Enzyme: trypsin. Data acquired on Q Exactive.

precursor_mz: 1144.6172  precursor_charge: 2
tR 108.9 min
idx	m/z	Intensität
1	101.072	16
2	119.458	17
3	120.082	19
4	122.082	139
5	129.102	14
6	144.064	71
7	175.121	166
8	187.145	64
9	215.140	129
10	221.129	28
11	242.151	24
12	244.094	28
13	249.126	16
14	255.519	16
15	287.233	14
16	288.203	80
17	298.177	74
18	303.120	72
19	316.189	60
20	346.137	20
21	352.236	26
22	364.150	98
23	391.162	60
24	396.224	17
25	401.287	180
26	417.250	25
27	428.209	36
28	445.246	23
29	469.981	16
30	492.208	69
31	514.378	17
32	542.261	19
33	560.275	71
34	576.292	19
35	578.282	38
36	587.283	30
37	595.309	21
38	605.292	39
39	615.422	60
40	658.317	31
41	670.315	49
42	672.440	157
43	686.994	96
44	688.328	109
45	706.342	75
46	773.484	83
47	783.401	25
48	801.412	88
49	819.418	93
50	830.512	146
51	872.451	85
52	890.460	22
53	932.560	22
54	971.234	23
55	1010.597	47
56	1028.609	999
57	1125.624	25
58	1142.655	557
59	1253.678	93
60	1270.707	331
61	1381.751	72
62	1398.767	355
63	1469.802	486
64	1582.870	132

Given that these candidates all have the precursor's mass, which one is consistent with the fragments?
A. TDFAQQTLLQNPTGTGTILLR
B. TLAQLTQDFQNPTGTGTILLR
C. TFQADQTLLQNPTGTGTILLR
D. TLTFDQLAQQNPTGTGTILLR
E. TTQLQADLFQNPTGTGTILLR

D, which is TLTFDQLAQQNPTGTGTILLR.

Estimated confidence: 0.99
Fragment assignments: imm. Q at 101.072; imm. F at 120.082; y1 at 175.121; a2 at 187.145; b2 at 215.140; int(TF-CO) at 221.129; int(QL) at 242.151; int(DQ) at 244.094; int(TF) at 249.126; y2 at 288.203; b3-H2O at 298.177; b3 at 316.189; int(TFD-H2O) at 346.137; int(TFD) at 364.150; int(FDQ) at 391.162; y3 at 401.287; b4-H2O at 445.246; int(TFDQ) at 492.208; y4 at 514.378; b5-H2O at 560.275; b5 at 578.282; y5 at 615.422; y6 at 672.440; b6-H2O at 688.328; b6 at 706.342; y7 at 773.484; b7-H2O at 801.412; b7 at 819.418; y8 at 830.512; b8-H2O at 872.451; b8 at 890.460; y10-H2O at 1010.597; y10 at 1028.609; y11-NH3 at 1125.624; y11 at 1142.655; y12-NH3 at 1253.678; y12 at 1270.707; y13-NH3 at 1381.751; y13 at 1398.767; y14 at 1469.802; y15 at 1582.870